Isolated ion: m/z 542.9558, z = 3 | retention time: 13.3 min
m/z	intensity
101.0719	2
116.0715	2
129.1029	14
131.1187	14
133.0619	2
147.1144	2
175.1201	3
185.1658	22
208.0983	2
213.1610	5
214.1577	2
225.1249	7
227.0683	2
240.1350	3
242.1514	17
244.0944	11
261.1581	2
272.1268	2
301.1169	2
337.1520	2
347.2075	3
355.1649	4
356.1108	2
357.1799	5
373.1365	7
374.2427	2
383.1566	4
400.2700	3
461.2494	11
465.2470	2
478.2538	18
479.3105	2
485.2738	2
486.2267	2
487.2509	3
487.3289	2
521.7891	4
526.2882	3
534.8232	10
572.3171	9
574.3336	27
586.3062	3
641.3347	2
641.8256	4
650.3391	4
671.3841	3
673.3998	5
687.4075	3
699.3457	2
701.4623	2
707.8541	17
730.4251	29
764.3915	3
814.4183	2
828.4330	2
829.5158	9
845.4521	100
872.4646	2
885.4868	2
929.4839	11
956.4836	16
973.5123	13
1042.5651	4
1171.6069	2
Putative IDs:
- VIDQELGSNVGDRKP, 0.99
Chemical formula: C68H115N21O25
Calculated mass: 1625.8373 Da
Bonds covered: 11 of 14
Protein's organism: Acididesulfobacillus acetoxydans
Precursor neutral mass: 1625.846 Da
Interpreted peaks: 185.1658 (a2) | 707.8541 (y13²⁺) | 956.4836 (b9) | 929.4839 (y9) | 572.3171 (y5) | 373.1365 (int. DQE) | 213.1610 (b2) | 1042.5651 (y10) | 641.8256 (y12-NH3²⁺) | 521.7891 (y10²⁺) | 650.3391 (y12²⁺) | 586.3062 (y11²⁺) | 764.3915 (y14²⁺) | 671.3841 (y6) | 400.2700 (y3) | 699.3457 (y13-NH3²⁺) | 101.0719 (Q immonium) | 116.0715 (y1) | 465.2470 (y9²⁺) | 1171.6069 (y11) | 872.4646 (y8) | 641.3347 (y12-H2O²⁺) | 272.1268 (int. VGD)
Probable co-eluting peptide: IQDGVLNATR, 2+, precursor 543.80. Ions: 175.1201 (y1) | 242.1514 (b2) | 347.2075 (y3) | 357.1799 (b3) | 461.2494 (y4) | 574.3336 (y5) | 673.3998 (y6) | 730.4251 (y7) | 845.4521 (y8) | 973.5123 (y9)

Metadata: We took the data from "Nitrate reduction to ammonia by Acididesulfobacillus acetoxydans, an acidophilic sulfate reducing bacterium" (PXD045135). Derived from Acididesulfobacillus acetoxydans. Conditions of this sample: strain: DSM 29876; material: cells; medium: anoxic basal medium with glycerol and yeast extract; time: mid-exponential phase; treatment: nitrate as electron acceptor (20 mM nitrate). The proteins underwent trypsin digestion. Note that the data were acquired on Orbitrap Exploris 480 with HCD fragmentation.